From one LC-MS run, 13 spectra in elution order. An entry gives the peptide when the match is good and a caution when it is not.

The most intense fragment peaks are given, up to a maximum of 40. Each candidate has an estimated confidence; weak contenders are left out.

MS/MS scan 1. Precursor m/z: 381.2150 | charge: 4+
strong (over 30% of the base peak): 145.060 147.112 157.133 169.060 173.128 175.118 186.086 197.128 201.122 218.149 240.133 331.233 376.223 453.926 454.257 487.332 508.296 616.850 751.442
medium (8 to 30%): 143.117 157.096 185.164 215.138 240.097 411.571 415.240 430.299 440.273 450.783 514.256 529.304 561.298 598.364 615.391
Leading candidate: SGQQLEKPSHVLAK
Est. probability: 0.99
Bonds covered: 8 of 13
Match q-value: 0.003
Measured neutral mass: 1520.831 Da
Assignments:
147.112 → y_1
218.149 → y_2
331.233 → y_3
430.299 → y_4
751.442 → y_7
376.223 → y_7++
440.273 → y_8++
145.060 → b_2
514.256 → b_5
201.122 → y_2-NH3
616.850 → y_11-NH3++
186.086 → int GQ

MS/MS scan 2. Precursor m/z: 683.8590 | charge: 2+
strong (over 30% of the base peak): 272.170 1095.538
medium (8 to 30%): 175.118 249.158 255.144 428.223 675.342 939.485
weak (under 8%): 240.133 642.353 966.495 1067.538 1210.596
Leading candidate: RAAEPAEAAVEPR
Est. probability: 0.99
Bonds covered: 6 of 12
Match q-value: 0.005
Measured neutral mass: 1365.703 Da
Assignments:
175.118 → y_1
272.170 → y_2
642.353 → y_6
939.485 → y_9
1210.596 → y_12
428.223 → b_4
966.495 → b_10
1095.538 → b_11
255.144 → y_2-NH3
1067.538 → a_11
675.342 → parent-NH3++

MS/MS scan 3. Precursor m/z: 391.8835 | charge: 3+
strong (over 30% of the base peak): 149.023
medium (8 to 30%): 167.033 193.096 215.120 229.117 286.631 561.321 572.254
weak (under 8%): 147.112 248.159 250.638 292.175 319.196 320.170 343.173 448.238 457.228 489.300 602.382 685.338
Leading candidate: RYHDLLQTK
Est. probability: 0.99
Bonds covered: 6 of 8
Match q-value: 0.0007
Measured neutral mass: 1172.629 Da
Assignments:
147.112 → y_1
248.159 → y_2
489.300 → y_4
602.382 → y_5
320.170 → b_2
457.228 → b_3
229.117 → b_3++
572.254 → b_4
286.631 → b_4++
685.338 → b_5
343.173 → b_5++
292.175 → a_2

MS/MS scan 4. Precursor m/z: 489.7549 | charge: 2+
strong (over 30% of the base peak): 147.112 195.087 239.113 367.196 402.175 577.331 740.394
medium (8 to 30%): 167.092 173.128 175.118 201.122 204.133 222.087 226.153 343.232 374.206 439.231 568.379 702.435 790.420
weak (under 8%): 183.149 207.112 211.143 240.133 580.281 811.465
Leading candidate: THYPIYGK
Est. probability: 0.99
Bonds covered: 6 of 7
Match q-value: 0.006
Measured neutral mass: 977.495 Da
Assignments:
147.112 → y_1
204.133 → y_2
367.196 → y_3
577.331 → y_5
740.394 → y_6
439.231 → y_7++
239.113 → b_2
402.175 → b_3
183.149 → int PI-CO
211.143 → int PI
374.206 → int YPI

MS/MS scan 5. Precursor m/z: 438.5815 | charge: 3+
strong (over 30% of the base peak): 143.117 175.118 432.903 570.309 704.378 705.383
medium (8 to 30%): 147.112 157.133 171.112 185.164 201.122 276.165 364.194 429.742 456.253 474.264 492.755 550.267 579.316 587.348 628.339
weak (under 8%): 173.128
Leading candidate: RLADRDLALDR
Est. probability: 0.99
Bonds covered: 5 of 10
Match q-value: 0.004
Measured neutral mass: 1312.723 Da
Assignments:
175.118 → y_1
474.264 → y_4
587.348 → y_5
429.742 → y_7++
579.316 → y_10++
456.253 → b_4
364.194 → b_6++
570.309 → b_10++
432.903 → parent-NH3+++

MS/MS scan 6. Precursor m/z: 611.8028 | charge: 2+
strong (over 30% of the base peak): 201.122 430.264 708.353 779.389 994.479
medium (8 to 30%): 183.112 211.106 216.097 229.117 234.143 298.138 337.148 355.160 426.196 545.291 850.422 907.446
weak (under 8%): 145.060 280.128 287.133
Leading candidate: EVSGAAYDPVSK
Est. probability: 0.99
Bonds covered: 8 of 11
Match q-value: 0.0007
Measured neutral mass: 1221.591 Da
Assignments:
234.143 → y_2
430.264 → y_4
545.291 → y_5
708.353 → y_6
779.389 → y_7
850.422 → y_8
907.446 → y_9
994.479 → y_10
229.117 → b_2
211.106 → b_2-H2O
298.138 → b_3-H2O
355.160 → b_4-H2O
426.196 → b_5-H2O
201.122 → a_2
145.060 → int SG
216.097 → int SGA
287.133 → int SGAA

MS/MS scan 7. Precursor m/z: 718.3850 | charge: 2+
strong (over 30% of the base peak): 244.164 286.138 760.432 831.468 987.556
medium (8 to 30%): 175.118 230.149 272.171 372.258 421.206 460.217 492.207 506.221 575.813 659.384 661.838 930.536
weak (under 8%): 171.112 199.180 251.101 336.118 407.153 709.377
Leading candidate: LGDYGVATWTKPK
Est. probability: 0.99
Bonds covered: 10 of 12
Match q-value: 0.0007
Measured neutral mass: 1434.755 Da
Assignments:
244.164 → y_2
372.258 → y_3
659.384 → y_5
760.432 → y_6
831.468 → y_7
930.536 → y_8
987.556 → y_9
575.813 → y_10++
661.838 → y_12++
171.112 → b_2
286.138 → b_3
506.221 → b_5
709.377 → parent-H2O++
230.149 → int TK
336.118 → int GDY
460.217 → int ATWT

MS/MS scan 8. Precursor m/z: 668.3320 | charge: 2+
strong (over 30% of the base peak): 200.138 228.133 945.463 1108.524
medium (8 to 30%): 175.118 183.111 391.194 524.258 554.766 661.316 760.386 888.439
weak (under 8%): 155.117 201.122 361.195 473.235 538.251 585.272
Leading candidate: NLYGGAVHYWR
Est. probability: 0.99
Bonds covered: 8 of 10
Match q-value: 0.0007
Measured neutral mass: 1334.649 Da
Assignments:
175.118 → y_1
361.195 → y_2
524.258 → y_3
661.316 → y_4
760.386 → y_5
888.439 → y_7
945.463 → y_8
473.235 → y_8++
1108.524 → y_9
554.766 → y_9++
228.133 → b_2
391.194 → b_3
200.138 → a_2

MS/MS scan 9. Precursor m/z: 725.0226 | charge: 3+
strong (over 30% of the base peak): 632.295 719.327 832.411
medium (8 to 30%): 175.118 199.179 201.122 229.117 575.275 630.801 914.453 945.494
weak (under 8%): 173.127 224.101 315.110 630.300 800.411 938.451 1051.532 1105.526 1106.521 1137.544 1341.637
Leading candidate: GKAEDSIVNPGC(cam)IISGGEVDR
Est. probability: 0.90
Bonds covered: 9 of 20
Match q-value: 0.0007
Measured neutral mass: 2172.046 Da
Assignments:
175.118 → y_1
575.275 → y_5
632.295 → y_6
719.327 → y_7
832.411 → y_8
945.494 → y_9
1105.526 → y_10
630.300 → y_12++
800.411 → b_8
914.453 → b_9
1341.637 → b_13
173.127 → int SI-CO
201.122 → int SI
229.117 → int EV
315.110 → int PGC(cam)
630.801 → y_12++ iso1
1106.521 → y_10 iso1

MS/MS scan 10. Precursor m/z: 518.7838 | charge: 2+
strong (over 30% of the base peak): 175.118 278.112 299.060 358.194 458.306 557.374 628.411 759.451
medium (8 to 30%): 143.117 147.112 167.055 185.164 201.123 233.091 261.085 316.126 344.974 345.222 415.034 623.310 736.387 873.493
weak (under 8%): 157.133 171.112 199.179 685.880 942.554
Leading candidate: YNMAVLGLR
Est. probability: 0.99
Bonds covered: 7 of 8
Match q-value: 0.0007
Measured neutral mass: 1035.553 Da
Assignments:
175.118 → y_1
345.222 → y_3
458.306 → y_4
557.374 → y_5
628.411 → y_6
759.451 → y_7
873.493 → y_8
278.112 → b_2
261.085 → b_2-NH3
143.117 → int AV-CO
171.112 → int AV

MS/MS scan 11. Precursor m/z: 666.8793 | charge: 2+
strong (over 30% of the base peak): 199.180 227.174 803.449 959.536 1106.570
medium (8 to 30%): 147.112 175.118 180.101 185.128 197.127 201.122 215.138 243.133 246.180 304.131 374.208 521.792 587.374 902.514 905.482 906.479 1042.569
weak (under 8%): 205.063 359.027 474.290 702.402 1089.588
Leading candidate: ILM(ox)GVTDIDIVK
Est. probability: 0.99
Bonds covered: 9 of 11
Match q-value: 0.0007
Measured neutral mass: 1331.744 Da
Assignments:
147.112 → y_1
246.180 → y_2
474.290 → y_4
587.374 → y_5
702.402 → y_6
803.449 → y_7
902.514 → y_8
959.536 → y_9
1106.570 → y_10
227.174 → b_2
374.208 → b_3
1042.569 → y_10-CH4SO
199.180 → a_2
201.122 → int VT
205.063 → int M(ox)G
304.131 → int M(ox)GV

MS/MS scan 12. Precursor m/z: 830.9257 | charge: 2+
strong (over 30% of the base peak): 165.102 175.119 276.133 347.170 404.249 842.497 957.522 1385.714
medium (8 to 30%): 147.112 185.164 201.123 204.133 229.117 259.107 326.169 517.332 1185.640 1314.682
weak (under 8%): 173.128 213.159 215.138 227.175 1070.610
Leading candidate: FQAEDIDPDIITVGK
Est. probability: 0.99
Bonds covered: 10 of 14
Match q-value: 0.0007
Measured neutral mass: 1659.837 Da
Assignments:
147.112 → y_1
204.133 → y_2
404.249 → y_4
517.332 → y_5
842.497 → y_8
957.522 → y_9
1070.610 → y_10
1185.640 → y_11
1314.682 → y_12
1385.714 → y_13
276.133 → b_2
347.170 → b_3
259.107 → b_2-NH3
173.128 → int TV-CO
201.123 → int TV
215.138 → int IT
227.175 → int II
229.117 → int DI
326.169 → int IDP

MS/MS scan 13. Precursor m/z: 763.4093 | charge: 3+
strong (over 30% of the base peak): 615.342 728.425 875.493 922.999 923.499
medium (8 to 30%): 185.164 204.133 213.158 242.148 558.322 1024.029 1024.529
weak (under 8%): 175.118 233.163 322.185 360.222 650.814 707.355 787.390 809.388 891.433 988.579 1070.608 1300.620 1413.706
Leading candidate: AGLSDPNRPTGSFLFLGPTGVGK
Est. probability: 0.45
Lower-ranked matches: AGISDPNRPTGSFLFLGPTGVGK (prob. 0.45)
Measured neutral mass: 2287.206 Da
Assignments, assuming the first:
204.133 → y_2
360.222 → y_4
558.322 → y_6
615.342 → y_7
728.425 → y_8
875.493 → y_9
988.579 → y_10
922.999 → y_18++
1024.029 → y_20++
242.148 → b_3
1300.620 → b_13
650.814 → b_13++
1413.706 → b_14
707.355 → b_14++
891.433 → b_9-NH3
923.499 → y_18++ iso1
1024.529 → y_20++ iso1

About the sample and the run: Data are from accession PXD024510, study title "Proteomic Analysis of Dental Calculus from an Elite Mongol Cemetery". The sample: organism: Homo sapiens; material: dental calculus (archaeological); extract: SP3 protein extraction, trypsin digest. Proteolytic enzyme: trypsin. Data acquired on Q Exactive.